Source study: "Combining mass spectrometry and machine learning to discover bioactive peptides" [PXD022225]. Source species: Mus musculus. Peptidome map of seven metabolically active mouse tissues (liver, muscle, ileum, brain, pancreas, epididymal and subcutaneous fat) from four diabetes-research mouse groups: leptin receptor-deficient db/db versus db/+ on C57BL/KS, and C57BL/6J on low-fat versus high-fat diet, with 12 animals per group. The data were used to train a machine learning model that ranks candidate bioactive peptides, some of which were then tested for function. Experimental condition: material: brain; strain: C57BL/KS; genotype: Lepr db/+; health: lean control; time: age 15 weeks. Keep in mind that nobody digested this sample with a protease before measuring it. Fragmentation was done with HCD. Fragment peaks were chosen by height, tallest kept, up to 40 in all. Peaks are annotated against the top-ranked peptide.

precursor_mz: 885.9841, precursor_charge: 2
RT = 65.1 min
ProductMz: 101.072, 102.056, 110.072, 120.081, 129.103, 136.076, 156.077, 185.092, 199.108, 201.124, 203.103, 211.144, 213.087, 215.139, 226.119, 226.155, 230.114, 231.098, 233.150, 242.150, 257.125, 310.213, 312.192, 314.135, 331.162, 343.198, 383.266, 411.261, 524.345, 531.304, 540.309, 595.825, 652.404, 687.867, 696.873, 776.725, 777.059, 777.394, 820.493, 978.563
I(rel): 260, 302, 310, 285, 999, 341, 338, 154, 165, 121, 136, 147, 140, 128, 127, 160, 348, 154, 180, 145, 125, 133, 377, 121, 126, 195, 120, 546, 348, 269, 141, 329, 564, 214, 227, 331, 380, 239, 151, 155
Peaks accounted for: [(233.150, "y2"), (199.108, "b2"), (312.192, "b3"), (411.261, "b4"), (524.345, "b5"), (652.404, "b6"), (820.493, "b8"), (978.563, "b10"), (102.056, "y1-18"), (215.139, "y2-18"), (343.198, "y3-18"), (383.266, "a4"), (230.114, "internal ASA"), (310.213, "internal PIV"), (331.162, "internal TTQ"), (101.072, "imm Q")]
Top candidate: TPIVIQPASATETTQLT (confident, 99%)
Modifications: none; Precursor error: +7.1 ppm; Backbone bonds with an ion: 8 of 16; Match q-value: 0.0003; Source protein: DnaJ homolog subfamily C member 5 (Dnajc5, P60904); Protein positions: 169-185; Precursor neutral mass: 1769.954 Da; Order taken from the database: T1-P2, P7-A8, S9-A10, T11-Q15, L16-T17